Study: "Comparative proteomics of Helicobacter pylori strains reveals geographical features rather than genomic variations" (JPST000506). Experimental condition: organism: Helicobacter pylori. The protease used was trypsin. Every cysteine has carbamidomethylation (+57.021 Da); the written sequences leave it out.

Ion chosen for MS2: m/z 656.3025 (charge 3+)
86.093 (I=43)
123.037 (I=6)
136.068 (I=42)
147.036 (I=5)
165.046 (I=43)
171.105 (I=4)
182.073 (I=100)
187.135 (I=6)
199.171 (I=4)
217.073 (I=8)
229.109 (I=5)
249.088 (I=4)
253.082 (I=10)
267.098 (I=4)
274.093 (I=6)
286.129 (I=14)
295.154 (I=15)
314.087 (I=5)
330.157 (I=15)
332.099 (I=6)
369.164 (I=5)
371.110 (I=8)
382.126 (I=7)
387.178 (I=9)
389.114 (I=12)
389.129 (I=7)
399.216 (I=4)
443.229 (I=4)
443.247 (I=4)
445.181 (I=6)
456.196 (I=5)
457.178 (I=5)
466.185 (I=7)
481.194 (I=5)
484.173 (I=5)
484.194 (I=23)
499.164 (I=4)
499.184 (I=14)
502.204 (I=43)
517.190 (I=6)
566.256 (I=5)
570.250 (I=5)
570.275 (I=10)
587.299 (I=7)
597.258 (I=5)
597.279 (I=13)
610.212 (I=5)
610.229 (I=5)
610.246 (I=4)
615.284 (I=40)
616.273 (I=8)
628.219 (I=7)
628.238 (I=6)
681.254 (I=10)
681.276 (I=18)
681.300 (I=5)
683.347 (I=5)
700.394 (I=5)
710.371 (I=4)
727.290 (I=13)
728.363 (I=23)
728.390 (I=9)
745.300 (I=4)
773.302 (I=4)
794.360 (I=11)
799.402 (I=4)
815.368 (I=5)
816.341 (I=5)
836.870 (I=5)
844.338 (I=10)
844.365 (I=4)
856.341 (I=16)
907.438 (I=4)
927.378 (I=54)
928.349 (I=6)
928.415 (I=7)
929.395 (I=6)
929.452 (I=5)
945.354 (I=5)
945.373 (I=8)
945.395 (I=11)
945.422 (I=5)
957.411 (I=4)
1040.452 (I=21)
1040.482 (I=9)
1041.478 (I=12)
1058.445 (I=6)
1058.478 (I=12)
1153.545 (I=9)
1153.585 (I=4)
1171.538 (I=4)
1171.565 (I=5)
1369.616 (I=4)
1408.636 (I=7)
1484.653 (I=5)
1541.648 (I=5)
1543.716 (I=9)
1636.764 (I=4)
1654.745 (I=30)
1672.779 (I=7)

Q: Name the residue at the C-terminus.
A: Tyrosine, i.e. Y.

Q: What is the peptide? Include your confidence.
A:
#1 LGDTDLIAEVEHDYTIY - 99%

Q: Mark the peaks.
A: 182.07 y1+, 502.20 b5+, 86.09 a1+, 615.28 b6+, 1654.75 b15-H2O+, 728.36 b7+, 484.19 b5-H2O+, 330.16 internal TDL, 295.15 y2+, 286.13 b3+, 597.28 b6-H2O+, 387.18 b4+, 1408.64 b13+, 587.30 a6+, 382.13 internal EHD, 332.10 internal DTD, 517.19 internal HDYT, 445.18 internal DTDL, 274.09 internal GDT, 836.87 b15++, 369.16 b4-H2O+, 314.09 internal DTD-H2O, 481.19 internal VEHD, 171.11 b2+, 799.40 b8+, 710.37 b7-H2O+, 443.25 internal TDLI

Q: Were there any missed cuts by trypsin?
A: None were missed.

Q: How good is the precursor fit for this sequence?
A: The computed m/z is 656.3142; the error is therefore -17.8 ppm.

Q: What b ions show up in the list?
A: b2, b3, b4, b5, b6, b7, b8, b13 and b15.